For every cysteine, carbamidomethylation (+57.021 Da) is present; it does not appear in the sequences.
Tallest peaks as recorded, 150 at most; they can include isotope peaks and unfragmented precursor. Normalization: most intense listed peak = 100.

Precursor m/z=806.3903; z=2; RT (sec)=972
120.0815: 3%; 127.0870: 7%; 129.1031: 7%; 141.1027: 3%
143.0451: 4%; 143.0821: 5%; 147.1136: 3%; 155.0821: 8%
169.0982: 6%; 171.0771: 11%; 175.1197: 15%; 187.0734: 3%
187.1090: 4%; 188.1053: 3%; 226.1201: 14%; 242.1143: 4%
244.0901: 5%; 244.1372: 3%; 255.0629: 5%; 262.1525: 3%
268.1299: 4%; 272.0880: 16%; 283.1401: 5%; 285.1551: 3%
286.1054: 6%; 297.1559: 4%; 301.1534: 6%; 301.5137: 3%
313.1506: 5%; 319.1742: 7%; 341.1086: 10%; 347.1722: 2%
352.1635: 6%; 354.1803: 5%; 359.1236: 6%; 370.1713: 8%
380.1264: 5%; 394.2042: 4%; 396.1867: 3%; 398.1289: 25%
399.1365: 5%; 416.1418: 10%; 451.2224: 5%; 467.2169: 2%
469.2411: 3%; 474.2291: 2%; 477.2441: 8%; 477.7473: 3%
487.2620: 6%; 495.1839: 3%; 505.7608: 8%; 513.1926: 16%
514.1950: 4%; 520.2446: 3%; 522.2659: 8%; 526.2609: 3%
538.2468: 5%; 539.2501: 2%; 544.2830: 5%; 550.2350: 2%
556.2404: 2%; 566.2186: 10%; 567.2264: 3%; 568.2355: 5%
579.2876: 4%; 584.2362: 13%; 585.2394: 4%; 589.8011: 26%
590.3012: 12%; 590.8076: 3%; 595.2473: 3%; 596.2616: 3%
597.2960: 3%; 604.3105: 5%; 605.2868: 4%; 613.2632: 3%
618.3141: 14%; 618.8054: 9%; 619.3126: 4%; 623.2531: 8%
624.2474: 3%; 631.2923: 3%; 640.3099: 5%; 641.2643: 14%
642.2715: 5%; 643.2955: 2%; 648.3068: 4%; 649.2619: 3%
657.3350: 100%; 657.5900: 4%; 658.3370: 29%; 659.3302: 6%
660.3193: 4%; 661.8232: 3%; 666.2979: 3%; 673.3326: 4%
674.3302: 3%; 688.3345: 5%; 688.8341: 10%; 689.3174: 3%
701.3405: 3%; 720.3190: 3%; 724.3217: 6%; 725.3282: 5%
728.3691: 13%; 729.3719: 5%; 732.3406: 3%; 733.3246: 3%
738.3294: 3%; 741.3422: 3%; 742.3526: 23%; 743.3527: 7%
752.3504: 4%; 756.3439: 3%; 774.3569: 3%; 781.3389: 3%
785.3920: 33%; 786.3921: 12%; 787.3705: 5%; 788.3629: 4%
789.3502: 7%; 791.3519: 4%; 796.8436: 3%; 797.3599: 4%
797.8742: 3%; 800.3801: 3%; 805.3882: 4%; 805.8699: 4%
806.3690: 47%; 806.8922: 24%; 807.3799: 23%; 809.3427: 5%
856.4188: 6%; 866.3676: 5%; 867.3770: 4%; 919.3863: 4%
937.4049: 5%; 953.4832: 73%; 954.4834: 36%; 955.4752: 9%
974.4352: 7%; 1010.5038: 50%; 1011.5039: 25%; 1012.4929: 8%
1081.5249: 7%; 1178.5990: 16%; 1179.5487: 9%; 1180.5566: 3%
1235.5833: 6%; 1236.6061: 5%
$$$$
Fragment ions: 175.1197: y1; 262.1525: y2; 474.2291: y4; 733.3246: y6; 155.0821: b2; 226.1201: b3; 313.1506: b4; 1235.5833: b12; 244.1372: y2-18; 127.0870: a2; 285.1551: a4; 797.8742: parent-17^2+; 120.0815: imm(F)
Top candidate: GPASFKFSGVCPDSR
P(correct): 90%
Modified residues: only the fixed ones
Chemical formula: C70H106N20O22S
Intensity explained: 6%
Bond coverage: 8 of 14
Order not fixed by the main ion series: G1-P2, F5-G9, V10-C11

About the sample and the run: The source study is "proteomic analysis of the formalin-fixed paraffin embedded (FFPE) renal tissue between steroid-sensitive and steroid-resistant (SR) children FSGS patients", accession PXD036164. This sample is of Homo sapiens origin. For digestion, trypsin was used. Spectra were acquired by HCD fragmentation; the instrument was Q Exactive HF.